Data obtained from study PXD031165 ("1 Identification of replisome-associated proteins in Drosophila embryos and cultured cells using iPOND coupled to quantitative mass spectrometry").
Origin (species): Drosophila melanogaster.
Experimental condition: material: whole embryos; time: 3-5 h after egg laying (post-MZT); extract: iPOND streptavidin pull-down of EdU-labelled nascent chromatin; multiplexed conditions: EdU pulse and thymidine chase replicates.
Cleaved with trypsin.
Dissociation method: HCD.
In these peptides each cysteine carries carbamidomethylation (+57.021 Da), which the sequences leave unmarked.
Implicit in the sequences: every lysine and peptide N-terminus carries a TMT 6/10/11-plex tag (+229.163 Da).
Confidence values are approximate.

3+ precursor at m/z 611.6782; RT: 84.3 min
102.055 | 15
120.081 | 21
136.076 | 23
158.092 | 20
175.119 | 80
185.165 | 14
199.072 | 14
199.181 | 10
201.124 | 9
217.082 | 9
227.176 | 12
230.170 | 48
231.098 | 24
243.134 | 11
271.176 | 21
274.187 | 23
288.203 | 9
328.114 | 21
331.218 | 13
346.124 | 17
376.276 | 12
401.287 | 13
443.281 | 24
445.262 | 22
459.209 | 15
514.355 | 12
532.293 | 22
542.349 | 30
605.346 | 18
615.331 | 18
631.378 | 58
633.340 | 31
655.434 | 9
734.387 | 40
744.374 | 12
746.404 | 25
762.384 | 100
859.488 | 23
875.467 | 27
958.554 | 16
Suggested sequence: TNSTELVLDTELLR
Probability correct: 0.99
Modifications: only the fixed ones | Formula: C76[13C]4H138N19[15N]O28 | Theoretical neutral mass: 1832.0094 Da | Error: +1.8 ppm | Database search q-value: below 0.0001 | Measured neutral mass: 1832.013 Da | Order not shown by the fragments: T10-E11
Assignments: immonium E = 102.055, y1-NH3 = 158.092, y1 = 175.119, internal DT-H2O = 199.072, internal LL-CO = 199.181, internal DT = 217.082, internal LL = 227.176, whole tag = 230.170, internal TE = 231.098, internal EL = 243.134, y2-NH3 = 271.176, y2 = 288.203, internal DTE-H2O = 328.114, b1 = 331.218, internal DTE = 346.124, y3 = 401.287, b2 = 445.262, internal LDTE = 459.209, b3 = 532.293, a4 = 605.346, b4-H2O = 615.331, y5 = 631.378, b4 = 633.340, a5 = 734.387, b5-H2O = 744.374, y6 = 746.404, b5 = 762.384, y7 = 859.488, b6 = 875.467, y8 = 958.554